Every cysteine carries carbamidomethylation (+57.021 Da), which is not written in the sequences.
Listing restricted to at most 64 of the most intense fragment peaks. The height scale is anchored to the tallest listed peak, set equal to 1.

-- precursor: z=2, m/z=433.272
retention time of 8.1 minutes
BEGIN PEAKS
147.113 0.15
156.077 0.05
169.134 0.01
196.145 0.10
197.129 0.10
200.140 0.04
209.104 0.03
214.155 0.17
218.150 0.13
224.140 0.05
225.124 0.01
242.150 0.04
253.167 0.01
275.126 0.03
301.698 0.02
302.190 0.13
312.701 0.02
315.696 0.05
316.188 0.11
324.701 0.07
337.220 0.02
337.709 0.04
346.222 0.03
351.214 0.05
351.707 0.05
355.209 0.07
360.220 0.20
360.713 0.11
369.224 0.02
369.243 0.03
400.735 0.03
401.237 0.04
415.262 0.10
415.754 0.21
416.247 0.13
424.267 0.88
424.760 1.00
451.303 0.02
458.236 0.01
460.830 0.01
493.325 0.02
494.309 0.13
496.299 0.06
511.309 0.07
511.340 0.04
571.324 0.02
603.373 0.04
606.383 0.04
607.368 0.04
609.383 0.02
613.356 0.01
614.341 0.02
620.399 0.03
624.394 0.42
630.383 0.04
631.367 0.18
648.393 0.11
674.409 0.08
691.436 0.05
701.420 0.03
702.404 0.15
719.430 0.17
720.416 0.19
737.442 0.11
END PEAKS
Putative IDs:
* QLLRHAK | secure, 99%
Modified residues: none | Formula: C38H68N14O9 | Share of listed intensity explained: 72% | Cleavages seen: 6 of 6 | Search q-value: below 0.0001 | Residues whose order the peaks leave open: none
Matched peaks:
- y1, 147.113
- y2, 218.150
- y3, 355.209
- y4, 511.309
- y5, 624.394
- y5++, 312.701
- y6++, 369.243
- b2, 242.150
- b4, 511.340
- b5, 648.393
- b5++, 324.701
- b6, 719.430
- b6++, 360.220
- y2-H2O, 200.140
- y5-NH3, 607.368
- b2-H2O, 224.140
- b2-NH3, 225.124
- b3-H2O, 337.220
- b4-H2O, 493.325
- b4-NH3, 494.309
- b5-H2O, 630.383
- b5-NH3, 631.367
- b5-H2O++, 315.696
- b5-NH3++, 316.188
- b6-H2O, 701.420
- b6-NH3, 702.404
- b6-H2O++, 351.214
- b6-NH3++, 351.707
- a2, 214.155
- a5, 620.399
- a6, 691.436
- precursor-H2O++, 424.267
- precursor-NH3++, 424.760
- HA internal, 209.104

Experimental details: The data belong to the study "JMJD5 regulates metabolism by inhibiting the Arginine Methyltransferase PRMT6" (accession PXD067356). Species in the dataset: Homo sapiens and Mus musculus. Experimental condition: genotype: JMJD5 catalytically dead mutant. The peptides result from digestion with trypsin. Setup: Orbitrap Fusion Lumos, HCD.